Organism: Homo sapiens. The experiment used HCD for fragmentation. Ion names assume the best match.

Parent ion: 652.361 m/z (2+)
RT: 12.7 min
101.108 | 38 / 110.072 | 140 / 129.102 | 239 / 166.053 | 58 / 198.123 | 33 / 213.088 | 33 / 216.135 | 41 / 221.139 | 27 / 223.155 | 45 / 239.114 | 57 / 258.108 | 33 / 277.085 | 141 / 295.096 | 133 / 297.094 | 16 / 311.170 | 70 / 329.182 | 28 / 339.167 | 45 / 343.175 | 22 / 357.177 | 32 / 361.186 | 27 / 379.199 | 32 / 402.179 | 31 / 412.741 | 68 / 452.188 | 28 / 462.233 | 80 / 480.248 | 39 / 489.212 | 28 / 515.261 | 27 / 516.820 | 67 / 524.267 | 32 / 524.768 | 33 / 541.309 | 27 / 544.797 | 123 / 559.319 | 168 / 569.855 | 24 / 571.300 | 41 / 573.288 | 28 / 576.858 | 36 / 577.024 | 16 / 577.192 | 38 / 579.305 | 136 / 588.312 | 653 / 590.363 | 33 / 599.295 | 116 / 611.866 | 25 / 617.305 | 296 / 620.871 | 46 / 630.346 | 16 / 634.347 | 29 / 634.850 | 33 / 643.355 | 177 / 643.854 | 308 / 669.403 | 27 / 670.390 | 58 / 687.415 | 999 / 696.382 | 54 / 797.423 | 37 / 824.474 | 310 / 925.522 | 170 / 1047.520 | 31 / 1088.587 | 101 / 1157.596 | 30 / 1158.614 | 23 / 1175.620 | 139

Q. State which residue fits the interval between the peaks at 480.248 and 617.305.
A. The distance between the peaks is 137.057, which fits the residue mass of histidine (H), 137.059.

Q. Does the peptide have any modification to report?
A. Nope.

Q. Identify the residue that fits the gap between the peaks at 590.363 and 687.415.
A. The separation is 97.052, consistent with proline (P) at residue mass 97.053.

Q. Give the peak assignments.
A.
* 687.415 = y6
* 588.312 = y10++
* 824.474 = y7
* 617.305 = b5
* 129.102 = y1-H2O
* 643.355 = parent-H2O++
* 925.522 = y8
* 110.072 = Imm-H
* 1175.620 = y10
* 579.305 = b10++
* 544.797 = y9++
* 599.295 = b5-H2O
* 1088.587 = y9
* 462.233 = b4-H2O
* 412.741 = y7++
* 670.390 = y6-NH3
* 239.114 = internal TH
* 216.135 = b2
* 480.248 = b4
* 101.108 = a1
* 198.123 = b2-H2O
* 590.363 = y5
* 379.199 = b3
* 402.179 = internal YTH
* 489.212 = internal SYTH
* 669.403 = y6-H2O
* 361.186 = b3-H2O
* 541.309 = internal PSSLR

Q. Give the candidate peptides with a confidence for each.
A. KSYTHPSSLRK
Certainty: firm

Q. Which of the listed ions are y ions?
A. y5, y6, y7, y8, y9 and y10.

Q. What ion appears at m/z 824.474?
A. The signal at m/z 824.474 corresponds to y7, namely the last 7 residues (HPSSLRK), charge 1+.

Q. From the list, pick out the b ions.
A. b2, b3, b4, b5 and b10.

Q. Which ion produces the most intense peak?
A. Ion: y6. m/z: 687.415. Corresponds to the last 6 residues (PSSLRK), charge 1+.